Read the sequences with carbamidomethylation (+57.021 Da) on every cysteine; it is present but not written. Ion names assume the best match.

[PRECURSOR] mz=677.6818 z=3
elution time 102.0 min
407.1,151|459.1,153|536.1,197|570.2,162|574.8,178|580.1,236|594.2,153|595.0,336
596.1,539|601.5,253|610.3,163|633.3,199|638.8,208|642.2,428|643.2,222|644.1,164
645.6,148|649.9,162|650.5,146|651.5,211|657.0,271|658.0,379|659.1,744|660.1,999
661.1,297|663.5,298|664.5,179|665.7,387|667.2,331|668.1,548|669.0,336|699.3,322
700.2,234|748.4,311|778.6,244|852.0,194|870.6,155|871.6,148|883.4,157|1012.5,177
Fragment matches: 407.1 (y3 +LFK), 536.1 (y4 +E), 699.3 (y5 +Y), 883.4 (y7 +AL), 1012.5 (y8 +E), 574.8 (b10++), 610.3 (b11++ +A), 667.2 (b12++ +L), 748.4 (b13++ +Y), 459.1 (b4-H2O), 658.0 (b12-H2O++)
Shortlist:
1) ETVFSVNEIEALYELFK | 90%
Molecular formula: C95H143N19O30
Mass error: -0.6 ppm
Intensity explained: 23%
Backbone bonds with an ion: 6 of 16
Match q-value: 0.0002
Order not shown by the fragments: E1-I9, L15-K17

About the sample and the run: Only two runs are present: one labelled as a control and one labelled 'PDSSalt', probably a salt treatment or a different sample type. The proteins were cleaved with trypsin. The method of fragmentation was CID. The fragment scans are low resolution (about ±0.5 m/z).